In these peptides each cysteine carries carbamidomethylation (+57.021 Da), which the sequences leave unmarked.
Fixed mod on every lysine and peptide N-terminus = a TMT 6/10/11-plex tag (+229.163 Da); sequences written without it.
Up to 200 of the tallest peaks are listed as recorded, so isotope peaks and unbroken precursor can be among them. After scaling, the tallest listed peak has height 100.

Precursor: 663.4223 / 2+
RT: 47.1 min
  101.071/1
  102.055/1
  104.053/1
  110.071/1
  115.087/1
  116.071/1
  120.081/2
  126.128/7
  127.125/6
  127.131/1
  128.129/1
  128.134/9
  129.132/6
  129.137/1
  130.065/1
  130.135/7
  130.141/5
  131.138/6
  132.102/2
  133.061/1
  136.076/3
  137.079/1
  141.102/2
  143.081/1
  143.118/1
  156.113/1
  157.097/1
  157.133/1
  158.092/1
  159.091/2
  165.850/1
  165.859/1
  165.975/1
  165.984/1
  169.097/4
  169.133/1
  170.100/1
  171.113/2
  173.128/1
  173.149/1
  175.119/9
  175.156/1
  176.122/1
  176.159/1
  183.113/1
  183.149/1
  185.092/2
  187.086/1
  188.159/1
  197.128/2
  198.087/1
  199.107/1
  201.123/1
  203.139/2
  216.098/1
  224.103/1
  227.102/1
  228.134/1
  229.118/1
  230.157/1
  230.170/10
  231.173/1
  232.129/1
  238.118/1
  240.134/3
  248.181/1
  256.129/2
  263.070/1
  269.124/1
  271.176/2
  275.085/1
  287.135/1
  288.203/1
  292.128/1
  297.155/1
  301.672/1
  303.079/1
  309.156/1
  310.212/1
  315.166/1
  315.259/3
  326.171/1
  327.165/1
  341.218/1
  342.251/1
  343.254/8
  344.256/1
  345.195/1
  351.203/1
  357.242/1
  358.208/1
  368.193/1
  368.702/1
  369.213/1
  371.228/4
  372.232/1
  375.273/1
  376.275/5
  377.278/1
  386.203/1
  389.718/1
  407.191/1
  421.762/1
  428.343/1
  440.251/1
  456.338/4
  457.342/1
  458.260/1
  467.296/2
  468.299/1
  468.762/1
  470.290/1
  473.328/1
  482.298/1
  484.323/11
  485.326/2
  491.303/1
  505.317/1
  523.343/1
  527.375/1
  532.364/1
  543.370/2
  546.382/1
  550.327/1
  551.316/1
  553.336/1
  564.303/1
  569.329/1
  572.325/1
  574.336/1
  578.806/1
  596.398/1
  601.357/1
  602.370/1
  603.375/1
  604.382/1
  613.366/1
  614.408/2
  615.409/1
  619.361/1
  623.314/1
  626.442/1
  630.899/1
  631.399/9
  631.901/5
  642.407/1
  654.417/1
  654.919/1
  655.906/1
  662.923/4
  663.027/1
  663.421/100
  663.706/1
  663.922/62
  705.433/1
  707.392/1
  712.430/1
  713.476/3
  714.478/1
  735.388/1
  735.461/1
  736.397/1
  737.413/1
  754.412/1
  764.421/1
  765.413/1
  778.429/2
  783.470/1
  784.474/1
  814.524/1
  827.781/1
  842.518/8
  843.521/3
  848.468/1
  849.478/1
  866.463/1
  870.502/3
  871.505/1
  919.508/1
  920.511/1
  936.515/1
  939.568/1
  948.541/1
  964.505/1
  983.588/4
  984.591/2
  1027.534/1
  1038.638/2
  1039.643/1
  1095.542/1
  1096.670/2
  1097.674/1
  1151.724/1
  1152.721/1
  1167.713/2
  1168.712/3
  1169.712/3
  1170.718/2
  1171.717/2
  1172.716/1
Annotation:
| m/z | ion |
|---|---|
| 175.119 | y1 +R |
| 288.203 | y2 +I |
| 484.323 | y4 +PV |
| 613.366 | y5 +E |
| 712.430 | y6 +V |
| 783.470 | y7 +A |
| 870.502 | y8 +S |
| 983.588 | y9 +L |
| 343.254 | b1 +L |
| 456.338 | b2 +L |
| 543.370 | b3 +S |
| 614.408 | b4 +A |
| 713.476 | b5 +V |
| 842.518 | b6 +E |
| 939.568 | b7 +P |
| 1038.638 | b8 +V |
| 1151.724 | b9 +I |
| 158.092 | y1-NH3 |
| 271.176 | y2-NH3 |
| 467.296 | y4-NH3 |
| 596.398 | b4-H2O |
| 315.259 | a1 |
| 428.343 | a2 |
| 814.524 | a6 |
| 654.417 | precursor-H2O²⁺ |
| 663.421 | precursor²⁺ |
| 310.212 | internal PVI |
| 326.171 | internal VEP |
| 371.228 | internal LSAV |
| 102.055 | Imm-E |
| 230.170 | intact tag |
| 126.128 | reporter |
| 127.125 | reporter |
| 127.131 | reporter |
| 128.129 | reporter |
| 128.134 | reporter |
| 129.132 | reporter |
| 129.137 | reporter |
| 130.135 | reporter |
| 130.141 | reporter |
| 131.138 | reporter |
| 176.122 | y1 iso1 |
| 231.173 | intact tag iso1 |
| 344.256 | b1 iso1 |
| 372.232 | internal LSAV iso1 |
| 457.342 | b2 iso1 |
| 468.299 | y4-NH3 iso1 |
| 485.326 | y4 iso1 |
| 615.409 | b4 iso1 |
| 654.919 | precursor-H2O²⁺ iso1 |
| 663.922 | precursor²⁺ iso1 |
| 714.478 | b5 iso1 |
| 784.474 | y7 iso1 |
| 843.521 | b6 iso1 |
| 871.505 | y8 iso1 |
| 984.591 | y9 iso1 |
| 1039.643 | b8 iso1 |
| 1152.721 | b9 iso1 |
Peptide matches:
  LLSAVEPVIR (confident)
Modifications: only the fixed ones | Calculated monoisotopic mass: 1324.8281 Da | Intensity explained: 69% | Bond coverage: 9 of 9 | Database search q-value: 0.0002 | Neutral mass: 1324.830 Da | Order not shown by the fragments: none
Probable co-eluting peptide: ALIVFGSTTGNTENVSETVEK, 4+, precursor 664.37. Ions: y1 376.275, y2 505.317, b3 527.375, y3 604.382, b4 626.442, y4 705.433

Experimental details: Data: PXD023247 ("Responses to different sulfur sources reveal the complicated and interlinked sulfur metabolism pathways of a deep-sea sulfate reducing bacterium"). Taxon: Oceanidesulfovibrio marinus. Sample details: run type: fraction series; strain: CS1; material: cells. Protease: trypsin. Spectra were recorded on Q Exactive Plus using HCD fragmentation.